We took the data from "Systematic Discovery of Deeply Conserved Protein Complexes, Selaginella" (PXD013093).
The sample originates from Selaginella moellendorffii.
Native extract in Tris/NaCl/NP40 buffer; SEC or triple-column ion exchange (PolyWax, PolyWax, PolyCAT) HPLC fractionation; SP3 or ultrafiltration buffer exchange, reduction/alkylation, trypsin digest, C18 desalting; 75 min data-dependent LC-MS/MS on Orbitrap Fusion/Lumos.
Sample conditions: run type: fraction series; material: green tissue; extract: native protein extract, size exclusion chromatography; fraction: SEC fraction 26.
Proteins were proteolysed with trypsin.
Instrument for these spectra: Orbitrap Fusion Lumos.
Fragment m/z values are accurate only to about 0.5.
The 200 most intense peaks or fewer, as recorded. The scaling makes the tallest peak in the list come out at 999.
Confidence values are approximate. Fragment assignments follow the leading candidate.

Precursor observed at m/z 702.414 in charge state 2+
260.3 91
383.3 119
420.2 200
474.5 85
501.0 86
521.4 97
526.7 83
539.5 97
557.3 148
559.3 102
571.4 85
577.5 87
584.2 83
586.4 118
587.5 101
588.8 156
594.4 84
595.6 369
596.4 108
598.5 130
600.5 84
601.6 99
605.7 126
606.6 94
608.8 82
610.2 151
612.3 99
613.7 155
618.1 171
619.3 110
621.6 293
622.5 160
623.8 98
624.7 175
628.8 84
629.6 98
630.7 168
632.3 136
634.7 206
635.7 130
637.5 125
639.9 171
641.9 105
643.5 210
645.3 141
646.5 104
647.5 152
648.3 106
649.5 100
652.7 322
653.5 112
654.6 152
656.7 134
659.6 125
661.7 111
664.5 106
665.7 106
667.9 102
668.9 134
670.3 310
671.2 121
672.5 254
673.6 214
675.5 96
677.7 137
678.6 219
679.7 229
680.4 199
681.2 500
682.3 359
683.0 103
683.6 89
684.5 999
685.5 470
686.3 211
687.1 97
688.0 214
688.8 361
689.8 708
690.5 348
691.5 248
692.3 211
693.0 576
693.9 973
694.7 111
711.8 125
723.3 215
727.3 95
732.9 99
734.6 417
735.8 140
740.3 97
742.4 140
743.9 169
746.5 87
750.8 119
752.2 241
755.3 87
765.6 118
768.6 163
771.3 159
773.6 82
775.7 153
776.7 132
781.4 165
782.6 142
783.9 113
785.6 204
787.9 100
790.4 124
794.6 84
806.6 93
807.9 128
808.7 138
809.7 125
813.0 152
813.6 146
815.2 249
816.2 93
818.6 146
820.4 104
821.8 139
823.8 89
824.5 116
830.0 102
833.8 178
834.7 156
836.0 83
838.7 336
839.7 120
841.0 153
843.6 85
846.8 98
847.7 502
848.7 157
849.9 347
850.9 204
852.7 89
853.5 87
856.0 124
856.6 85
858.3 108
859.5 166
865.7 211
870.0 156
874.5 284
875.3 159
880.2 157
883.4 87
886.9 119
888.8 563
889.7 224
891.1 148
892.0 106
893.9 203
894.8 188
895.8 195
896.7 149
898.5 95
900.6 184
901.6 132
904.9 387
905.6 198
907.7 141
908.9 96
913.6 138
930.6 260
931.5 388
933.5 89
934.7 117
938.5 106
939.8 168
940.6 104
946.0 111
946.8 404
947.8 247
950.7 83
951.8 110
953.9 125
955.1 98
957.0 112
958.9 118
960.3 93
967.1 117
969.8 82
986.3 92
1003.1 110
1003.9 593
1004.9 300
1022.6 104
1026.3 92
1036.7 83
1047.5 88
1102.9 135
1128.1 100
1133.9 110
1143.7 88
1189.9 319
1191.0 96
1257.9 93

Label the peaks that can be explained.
{"474.5": "y(4)", "621.6": "y(5) +M[Oxidation]", "734.6": "y(6) +L", "847.7": "y(7) +L", "946.8": "y(8) +V", "1003.9": "y(9) +G", "1102.9": "y(10) +V", "1189.9": "y(11) +S", "595.6": "y(11)++", "1257.9": "b(12)", "539.5": "b(6)-H2O", "693.9": "precursor-H2O++", "848.7": "y(7) 13C", "947.8": "y(8) 13C", "1004.9": "y(9) 13C", "1191.0": "y(11) 13C"}

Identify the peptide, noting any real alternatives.
TLSVGVLLM[Oxidation]DVLK
Match confidence: firm, 99%

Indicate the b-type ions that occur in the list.
b12.

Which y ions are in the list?
y4, y5, y6, y7, y8, y9, y10 and y11.